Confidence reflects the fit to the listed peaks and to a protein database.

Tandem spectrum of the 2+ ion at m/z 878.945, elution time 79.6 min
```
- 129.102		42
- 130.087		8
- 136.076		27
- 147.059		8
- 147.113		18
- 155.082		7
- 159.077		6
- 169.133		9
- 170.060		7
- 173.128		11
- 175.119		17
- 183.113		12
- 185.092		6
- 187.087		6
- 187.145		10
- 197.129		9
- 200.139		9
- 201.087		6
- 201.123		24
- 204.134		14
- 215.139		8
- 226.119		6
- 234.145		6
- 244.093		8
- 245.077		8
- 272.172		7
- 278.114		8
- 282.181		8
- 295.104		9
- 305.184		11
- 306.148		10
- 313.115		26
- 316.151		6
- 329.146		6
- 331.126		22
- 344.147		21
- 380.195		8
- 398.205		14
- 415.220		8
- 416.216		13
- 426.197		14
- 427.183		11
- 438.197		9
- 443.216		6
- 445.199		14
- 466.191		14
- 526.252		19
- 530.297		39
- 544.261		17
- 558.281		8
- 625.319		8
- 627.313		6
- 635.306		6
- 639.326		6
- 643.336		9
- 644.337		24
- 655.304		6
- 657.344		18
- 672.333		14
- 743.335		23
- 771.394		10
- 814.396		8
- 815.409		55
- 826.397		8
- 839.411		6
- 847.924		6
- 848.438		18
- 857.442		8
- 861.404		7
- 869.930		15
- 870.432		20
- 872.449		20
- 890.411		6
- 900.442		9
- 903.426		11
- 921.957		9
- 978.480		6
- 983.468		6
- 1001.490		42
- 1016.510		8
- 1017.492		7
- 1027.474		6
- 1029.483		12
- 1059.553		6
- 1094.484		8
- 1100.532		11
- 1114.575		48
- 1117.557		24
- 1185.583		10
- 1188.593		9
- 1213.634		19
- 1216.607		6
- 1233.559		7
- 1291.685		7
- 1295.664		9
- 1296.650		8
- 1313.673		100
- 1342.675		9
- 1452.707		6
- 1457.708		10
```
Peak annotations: 147.11 -> y1 +K | 204.13 -> y2 +G | 305.18 -> y3 +T | 655.30 -> y6 +QE(na)A | 903.43 -> y8 +TF | 1016.51 -> y9 +L | 1117.56 -> y10 +T | 1216.61 -> y11 +V | 1313.67 -> y12 +P | 657.34 -> y12++ | 244.09 -> b3 +EGG | 331.13 -> b4 +S | 1452.71 -> b14 | 129.10 -> y1-H2O | 130.09 -> y1-NH3 | 443.22 -> y8-H2O++ | 1100.53 -> y10-NH3 | 1295.66 -> y12-H2O | 1296.65 -> y12-NH3 | 313.12 -> b4-H2O | 426.20 -> b5-H2O | 1213.63 -> b12-NH3 | 159.08 -> a2 | 869.93 -> precursor-H2O++ | 870.43 -> precursor-NH3++
Match: EGGSIPVTLTFQEATGK and a sodium ion in place of a proton (+21.982 Da), position not fixed by the fragments
Confidence: high
Protein: Cytosolic non-specific dipeptidase (CNDP2, Q96KP4)
Protein's organism: Homo sapiens

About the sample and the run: The sample was obtained from Homo sapiens. Recorded for this sample: material: cells; extract: anti-Flag immunoprecipitation. The protease used was trypsin. Recorded with HCD fragmentation (instrument: Q Exactive HF).